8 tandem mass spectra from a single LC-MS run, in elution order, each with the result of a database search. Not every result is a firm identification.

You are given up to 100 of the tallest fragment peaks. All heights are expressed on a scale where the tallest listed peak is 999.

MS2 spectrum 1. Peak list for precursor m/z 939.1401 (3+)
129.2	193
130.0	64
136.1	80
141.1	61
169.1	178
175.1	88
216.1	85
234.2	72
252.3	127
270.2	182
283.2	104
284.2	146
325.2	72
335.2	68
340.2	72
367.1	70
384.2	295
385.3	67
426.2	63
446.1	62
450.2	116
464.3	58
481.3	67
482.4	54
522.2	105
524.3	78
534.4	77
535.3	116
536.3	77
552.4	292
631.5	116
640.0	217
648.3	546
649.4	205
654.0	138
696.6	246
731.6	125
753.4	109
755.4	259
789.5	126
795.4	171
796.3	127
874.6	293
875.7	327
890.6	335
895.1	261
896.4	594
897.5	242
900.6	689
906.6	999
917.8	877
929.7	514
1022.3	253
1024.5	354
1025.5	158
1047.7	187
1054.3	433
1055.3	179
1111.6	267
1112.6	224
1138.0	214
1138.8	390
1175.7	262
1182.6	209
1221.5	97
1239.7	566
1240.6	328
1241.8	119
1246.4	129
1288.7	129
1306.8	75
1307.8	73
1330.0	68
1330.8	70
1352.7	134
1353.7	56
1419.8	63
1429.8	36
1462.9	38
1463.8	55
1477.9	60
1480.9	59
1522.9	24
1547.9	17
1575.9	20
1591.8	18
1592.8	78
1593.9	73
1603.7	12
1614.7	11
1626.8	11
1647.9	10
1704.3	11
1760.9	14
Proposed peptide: GVPATNPAPGKGTGSGLIGASGATM[+15.9949]PTDTSK selected as M+1 (99%)
Ion assignments:
234.2: y(2)
335.2: y(3)
450.2: y(4)
648.3: y(6)
795.4: y(7)
896.4: y(8)
1024.5: y(10)
1111.6: y(11)
1182.6: y(12)
1239.7: y(13)
1352.7: y(14)
1522.9: y(16)
1054.3: y(23)^2
1138.0: y(25)^2
1330.0: y(29)^2
325.2: b(4)
426.2: b(5)
1047.7: b(12)
524.3: b(12)^2
1462.9: b(17)
1575.9: b(18)
216.1: y(2)-H2O
1221.5: y(13)-H2O
1592.8: y(17)-NH3
522.2: b(6)-H2O
129.2: a(2) or y(1)-H2O
649.4: y(6) iso1
897.5: y(8) iso1
1025.5: y(10) iso1
1112.6: y(11) iso1
1353.7: y(14) iso1
1593.9: y(17)-NH3 iso1

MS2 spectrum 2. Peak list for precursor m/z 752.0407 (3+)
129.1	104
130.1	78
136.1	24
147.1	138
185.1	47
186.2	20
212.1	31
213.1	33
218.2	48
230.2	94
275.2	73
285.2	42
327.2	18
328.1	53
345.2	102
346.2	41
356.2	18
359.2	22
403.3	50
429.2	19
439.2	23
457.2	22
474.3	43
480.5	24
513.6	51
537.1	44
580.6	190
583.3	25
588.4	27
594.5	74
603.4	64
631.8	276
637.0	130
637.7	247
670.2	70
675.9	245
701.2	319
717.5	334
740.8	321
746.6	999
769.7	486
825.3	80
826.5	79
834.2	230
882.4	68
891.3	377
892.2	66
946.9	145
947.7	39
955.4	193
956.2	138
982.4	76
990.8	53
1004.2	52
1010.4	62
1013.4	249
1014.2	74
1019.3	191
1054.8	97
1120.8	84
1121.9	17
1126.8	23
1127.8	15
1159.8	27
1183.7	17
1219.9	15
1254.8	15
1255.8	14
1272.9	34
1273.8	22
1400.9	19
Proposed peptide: DNDENEHQLSLRTVSLGAGAK (99%)
Ion assignments:
147.1: y(1)
218.2: y(2)
275.2: y(3)
403.3: y(5)
603.4: y(7)
480.5: y(10)^2
537.1: y(11)^2
1159.8: y(12)
1272.9: y(13)
637.0: y(13)^2
1400.9: y(14)
701.2: y(14)^2
769.7: y(15)^2
513.6: y(15)^3
834.2: y(16)^2
891.3: y(17)^2
594.5: y(17)^3
1013.4: y(19)^2
675.9: y(19)^3
230.2: b(2)
345.2: b(3)
474.3: b(4)
982.4: b(8)
990.8: b(18)^2
1019.3: b(19)^2
1054.8: b(20)^2
129.1: y(1)-H2O
825.3: y(16)-H2O^2
1004.2: y(19)-H2O^2
212.1: b(2)-H2O
213.1: b(2)-NH3
457.2: b(4)-NH3
580.6: y(12)^2 or b(15)^3
717.5: b(12)-H2O^2 or b(6)
955.4: b(17)^2 or y(18)^2
1273.8: y(13) iso1

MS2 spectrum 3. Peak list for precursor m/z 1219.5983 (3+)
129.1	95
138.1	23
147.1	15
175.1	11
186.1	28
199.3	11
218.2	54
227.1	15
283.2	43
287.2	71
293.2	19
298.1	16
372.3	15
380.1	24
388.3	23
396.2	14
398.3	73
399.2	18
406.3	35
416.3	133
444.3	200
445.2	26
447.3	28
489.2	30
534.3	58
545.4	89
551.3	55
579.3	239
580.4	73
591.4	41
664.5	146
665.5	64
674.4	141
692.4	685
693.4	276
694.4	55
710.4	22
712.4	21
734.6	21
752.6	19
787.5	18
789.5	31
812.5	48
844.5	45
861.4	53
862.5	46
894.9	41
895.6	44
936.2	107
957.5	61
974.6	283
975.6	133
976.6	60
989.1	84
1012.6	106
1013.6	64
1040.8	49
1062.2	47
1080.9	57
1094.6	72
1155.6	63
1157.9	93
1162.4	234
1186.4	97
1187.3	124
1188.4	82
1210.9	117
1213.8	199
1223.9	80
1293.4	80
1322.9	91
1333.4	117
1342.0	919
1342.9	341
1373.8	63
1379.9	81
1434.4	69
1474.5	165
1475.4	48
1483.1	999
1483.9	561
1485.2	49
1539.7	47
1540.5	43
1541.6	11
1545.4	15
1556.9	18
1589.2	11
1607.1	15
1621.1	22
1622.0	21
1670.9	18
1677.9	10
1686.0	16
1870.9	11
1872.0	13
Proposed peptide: TGKEYIPGQPPLSQSSDSSPTRNSEPAGLETPEAK selected as M+1 (55%); or TGKEYIPGQPPLSQSSDSSPTRN[+0.9840]SEPAGLETPEAK (40%)
Ion assignments, taking the likeliest candidate:
218.2: y(2)
444.3: y(4)
545.4: y(5)
674.4: y(6)
787.5: y(7)
844.5: y(8)
1012.6: y(10)
1870.9: y(18)
936.2: y(18)^2
1293.4: y(25)^2
1342.0: y(26)^2
1434.4: y(28)^2
1483.1: y(29)^2
1621.1: y(31)^2
287.2: b(3)
416.3: b(4)
579.3: b(5)
692.4: b(6)
789.5: b(7)
974.6: b(9)
1670.9: b(16)
1157.9: b(22)^2
1322.9: b(25)^2
129.1: y(1)-H2O
398.3: b(4)-H2O
388.3: a(4)
551.3: a(5)
664.5: a(6)
989.1: y(29)^3 or b(29)-H2O^3
445.2: y(4) iso1
580.4: b(5) iso1
693.4: b(6) iso1
975.6: b(9) iso1
1013.6: y(10) iso1
1872.0: y(18) iso1

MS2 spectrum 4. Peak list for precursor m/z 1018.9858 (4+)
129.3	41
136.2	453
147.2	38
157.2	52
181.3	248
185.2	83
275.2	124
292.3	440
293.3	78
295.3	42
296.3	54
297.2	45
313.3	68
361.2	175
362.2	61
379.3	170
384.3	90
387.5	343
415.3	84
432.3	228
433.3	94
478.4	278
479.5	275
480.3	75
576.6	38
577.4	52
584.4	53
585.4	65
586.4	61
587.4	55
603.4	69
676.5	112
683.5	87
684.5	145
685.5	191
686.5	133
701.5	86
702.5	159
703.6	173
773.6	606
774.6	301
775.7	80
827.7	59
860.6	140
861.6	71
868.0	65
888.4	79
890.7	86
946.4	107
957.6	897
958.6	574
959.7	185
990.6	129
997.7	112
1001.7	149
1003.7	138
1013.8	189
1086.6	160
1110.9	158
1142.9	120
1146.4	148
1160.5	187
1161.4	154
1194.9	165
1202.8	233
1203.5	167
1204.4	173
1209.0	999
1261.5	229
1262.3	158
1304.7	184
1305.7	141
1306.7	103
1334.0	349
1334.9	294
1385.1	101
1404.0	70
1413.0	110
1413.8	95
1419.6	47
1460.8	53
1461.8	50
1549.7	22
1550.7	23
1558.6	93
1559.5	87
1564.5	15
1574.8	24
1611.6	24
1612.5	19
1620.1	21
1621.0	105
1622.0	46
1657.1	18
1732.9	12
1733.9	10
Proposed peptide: YQSAPSQAPGNTIERGQTHSAGTNGTGVSMEPSPPTPSFK selected as M+1 (70%); or YQSAPSQAPGNTIERGQTHSAGTN[+0.9840]GTGVSMEPSPPTPSFK (15%); or something else (15%)
Ion assignments, taking the likeliest candidate:
147.2: y(1)
478.4: y(4)
676.5: y(6)
773.6: y(7)
387.5: y(7)^2
860.6: y(8)
957.6: y(9)
1086.6: y(10)
1304.7: y(12)
702.5: y(13)^2
1460.8: y(14)
1732.9: y(17)
292.3: b(2)
379.3: b(3)
890.7: b(27)^3
1385.1: b(28)^2
1558.6: b(31)^2
129.3: y(1)-H2O
1611.6: y(32)-H2O^2
275.2: b(2)-NH3
361.2: b(3)-H2O
432.3: b(4)-H2O
136.2: imm Y
774.6: y(7) iso1
861.6: y(8) iso1
958.6: y(9) iso1
1305.7: y(12) iso1
1461.8: y(14) iso1
1733.9: y(17) iso1

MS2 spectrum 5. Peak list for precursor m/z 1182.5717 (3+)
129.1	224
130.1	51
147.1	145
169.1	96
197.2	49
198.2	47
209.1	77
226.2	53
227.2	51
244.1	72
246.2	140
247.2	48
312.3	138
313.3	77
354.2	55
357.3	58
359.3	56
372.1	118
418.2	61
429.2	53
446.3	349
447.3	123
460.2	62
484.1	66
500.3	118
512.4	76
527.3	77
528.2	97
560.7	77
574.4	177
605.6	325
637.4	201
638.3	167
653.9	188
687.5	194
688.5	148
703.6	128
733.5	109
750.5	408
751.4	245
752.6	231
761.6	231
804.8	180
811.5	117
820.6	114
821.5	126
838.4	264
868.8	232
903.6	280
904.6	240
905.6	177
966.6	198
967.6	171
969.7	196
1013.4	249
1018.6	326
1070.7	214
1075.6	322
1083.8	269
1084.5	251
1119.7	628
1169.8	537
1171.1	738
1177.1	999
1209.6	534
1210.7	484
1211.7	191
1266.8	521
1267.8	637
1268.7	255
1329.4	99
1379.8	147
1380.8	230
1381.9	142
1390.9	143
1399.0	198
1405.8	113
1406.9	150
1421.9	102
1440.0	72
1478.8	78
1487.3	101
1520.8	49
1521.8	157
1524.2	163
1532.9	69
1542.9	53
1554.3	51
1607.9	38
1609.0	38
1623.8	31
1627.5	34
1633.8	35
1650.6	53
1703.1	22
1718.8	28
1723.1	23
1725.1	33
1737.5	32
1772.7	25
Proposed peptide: NKEQHLSENEPVDTN[+0.9840]SDNNLFTDTDLKSIVK (50%); or N[+0.9840]KEQHLSENEPVDTNSDNNLFTDTDLKSIVK (15%); or NKEQHLSEN[+0.9840]EPVDTNSDNNLFTDTDLKSIVK (5%); or something else (30%)
Ion assignments, taking the likeliest candidate:
147.1: y(1)
246.2: y(2)
359.3: y(3)
446.3: y(4)
574.4: y(5)
687.5: y(6)
903.6: y(8)
1018.6: y(9)
1119.7: y(10)
1266.8: y(11)
1379.8: y(12)
1607.9: y(14)
804.8: y(14)^2
1013.4: y(18)^2
1399.0: y(25)^2
1524.2: y(27)^2
372.1: b(3)
500.3: b(4)
637.4: b(5)
750.5: b(6)
966.6: b(8)
1209.6: b(10)
605.6: b(10)^2
653.9: b(11)^2
1405.8: b(12)
703.6: b(12)^2
1520.8: b(13)
811.5: b(14)^2
868.8: b(15)^2
1083.8: b(19)^2
129.1: y(1)-H2O
429.2: y(4)-NH3
226.2: b(2)-NH3
354.2: b(3)-H2O
733.5: b(6)-NH3
1718.8: b(15)-H2O
447.3: y(4) iso1
751.4: b(6) iso1
1210.7: b(10) iso1
1609.0: y(14) iso1

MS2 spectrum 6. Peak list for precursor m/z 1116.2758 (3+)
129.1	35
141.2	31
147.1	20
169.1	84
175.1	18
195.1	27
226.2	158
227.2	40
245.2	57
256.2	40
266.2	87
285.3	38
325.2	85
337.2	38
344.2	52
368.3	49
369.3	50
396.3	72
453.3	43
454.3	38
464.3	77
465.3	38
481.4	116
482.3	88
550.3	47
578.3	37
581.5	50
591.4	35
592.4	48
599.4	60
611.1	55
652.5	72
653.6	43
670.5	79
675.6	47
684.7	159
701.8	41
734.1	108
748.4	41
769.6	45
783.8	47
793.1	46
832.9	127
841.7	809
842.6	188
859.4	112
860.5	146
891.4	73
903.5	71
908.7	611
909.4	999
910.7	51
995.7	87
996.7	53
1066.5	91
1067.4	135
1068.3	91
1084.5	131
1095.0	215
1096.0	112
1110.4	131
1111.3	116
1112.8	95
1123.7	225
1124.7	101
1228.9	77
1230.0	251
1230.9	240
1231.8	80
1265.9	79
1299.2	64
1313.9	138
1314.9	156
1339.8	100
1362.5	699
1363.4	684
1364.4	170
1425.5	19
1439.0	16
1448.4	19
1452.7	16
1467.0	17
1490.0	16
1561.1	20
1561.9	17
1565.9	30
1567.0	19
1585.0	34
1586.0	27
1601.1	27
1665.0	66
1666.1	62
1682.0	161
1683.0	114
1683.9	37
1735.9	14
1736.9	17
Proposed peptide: AAILETAPKEVPM[+15.9949]VVVPPVGAKGNTPATGTTQGK selected as M+1 (80%); or AAILETAPKEVPM[+15.9949]VVVPPVGAKGN[+0.9840]TPATGTTQGK (10%)
Ion assignments, taking the likeliest candidate:
147.1: y(1)
591.4: y(6)
860.5: y(9)
1585.0: y(17)
793.1: y(17)^2
1682.0: y(18)
841.7: y(18)^2
891.4: y(19)^2
256.2: b(3)
369.3: b(4)
599.4: b(6)
670.5: b(7)
1123.7: b(11)
611.1: b(12)^2
684.7: b(13)^2
734.1: b(14)^2
1565.9: b(15)
1665.0: b(16)
1067.4: b(33)^3
129.1: y(1)-H2O
581.5: b(6)-H2O
652.5: b(7)-H2O
1339.8: a(13)
481.4: y(10)^2 or b(5)-NH3
1110.4: precursor-H2O^3
1124.7: b(11) iso1
1567.0: b(15) iso1
1586.0: y(17) iso1
1666.1: b(16) iso1
1683.0: y(18) iso1

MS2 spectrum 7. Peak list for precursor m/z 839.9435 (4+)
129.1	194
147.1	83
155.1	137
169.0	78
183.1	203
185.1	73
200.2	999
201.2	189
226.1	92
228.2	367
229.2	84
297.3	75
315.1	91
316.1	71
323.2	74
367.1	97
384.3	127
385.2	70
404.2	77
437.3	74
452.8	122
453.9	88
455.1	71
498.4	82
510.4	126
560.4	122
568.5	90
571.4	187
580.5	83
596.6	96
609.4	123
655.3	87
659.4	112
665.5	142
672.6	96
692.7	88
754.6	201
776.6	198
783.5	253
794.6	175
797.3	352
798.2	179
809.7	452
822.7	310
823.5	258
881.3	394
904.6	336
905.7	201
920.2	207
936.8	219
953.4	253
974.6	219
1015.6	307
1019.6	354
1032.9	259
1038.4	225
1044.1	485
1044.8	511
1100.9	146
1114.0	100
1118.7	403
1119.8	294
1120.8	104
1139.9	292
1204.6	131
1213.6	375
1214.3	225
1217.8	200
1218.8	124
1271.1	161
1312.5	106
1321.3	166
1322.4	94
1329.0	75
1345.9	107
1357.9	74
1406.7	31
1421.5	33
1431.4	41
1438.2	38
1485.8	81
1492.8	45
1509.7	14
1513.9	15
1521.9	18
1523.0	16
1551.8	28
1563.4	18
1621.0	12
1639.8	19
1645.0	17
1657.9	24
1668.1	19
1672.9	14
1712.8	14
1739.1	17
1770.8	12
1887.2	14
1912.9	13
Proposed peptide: NLSSDEATNPISRVLNGNQQVVDTSLKQTVK selected as M+1 (80%); or NLSSDEATNPISRVLN[+0.9840]GNQQVVDTSLKQTVK (10%)
Ion assignments, taking the likeliest candidate:
147.1: y(1)
904.6: y(8)
452.8: y(8)^2
1019.6: y(9)
510.4: y(9)^2
1118.7: y(10)
1217.8: y(11)
609.4: y(11)^2
1345.9: y(12)
794.6: y(14)^2
1645.0: y(15)
822.7: y(15)^2
936.8: y(17)^2
776.6: y(21)^3
228.2: b(2)
315.1: b(3)
129.1: y(1)-H2O
297.3: b(3)-H2O
384.3: b(4)-H2O
200.2: a(2)
905.7: y(8) iso1
1218.8: y(11) iso1

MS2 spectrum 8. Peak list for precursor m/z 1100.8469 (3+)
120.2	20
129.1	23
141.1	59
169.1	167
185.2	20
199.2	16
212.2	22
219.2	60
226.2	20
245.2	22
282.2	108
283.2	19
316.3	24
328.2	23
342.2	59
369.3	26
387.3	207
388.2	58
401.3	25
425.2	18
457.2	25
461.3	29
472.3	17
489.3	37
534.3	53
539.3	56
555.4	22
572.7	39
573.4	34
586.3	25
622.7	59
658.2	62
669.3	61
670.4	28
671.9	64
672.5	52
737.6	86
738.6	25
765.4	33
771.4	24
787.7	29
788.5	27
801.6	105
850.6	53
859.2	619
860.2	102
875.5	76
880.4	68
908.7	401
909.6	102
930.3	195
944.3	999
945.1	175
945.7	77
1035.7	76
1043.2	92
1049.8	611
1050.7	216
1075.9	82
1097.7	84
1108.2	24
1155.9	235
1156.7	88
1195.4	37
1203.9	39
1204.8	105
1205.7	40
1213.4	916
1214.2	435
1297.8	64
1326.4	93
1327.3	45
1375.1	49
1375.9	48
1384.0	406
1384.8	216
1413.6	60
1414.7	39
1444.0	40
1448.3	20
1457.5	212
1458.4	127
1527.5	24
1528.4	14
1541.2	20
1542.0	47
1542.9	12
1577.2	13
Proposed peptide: RAEN[+0.9840]YGPRAEVVMQDVAPNPDDPEDFPALS (85%); or something else (15%)
Ion assignments:
219.2: y(2)
387.3: y(4)
534.3: y(5)
875.5: y(8)
1413.6: y(13)
472.3: b(4)
672.5: b(12)^2
737.6: b(13)^2
859.2: b(15)^2
908.7: b(16)^2
944.3: b(17)^2
1049.8: b(19)^2
1155.9: b(21)^2
1213.4: b(22)^2
1384.0: b(25)^2
1542.0: b(28)^2
369.3: y(4)-H2O
1204.8: b(22)-H2O^2
129.1: a(1)
1326.4: b(24)^2 or b(12)-NH3
1457.5: b(26)^2 or b(13)-NH3
120.2: imm F
388.2: y(4) iso1
1414.7: y(13) iso1

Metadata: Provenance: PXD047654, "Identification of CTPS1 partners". Derived from Homo sapiens. The sample: strain: HEK293T; material: cells; extract: GFP-Trap immunoprecipitate, on-bead tryptic digest. Enzyme used for proteolysis: trypsin. Acquisition: HCD on Orbitrap Fusion. Fragments were measured at unit resolution, so match them within 0.5 m/z.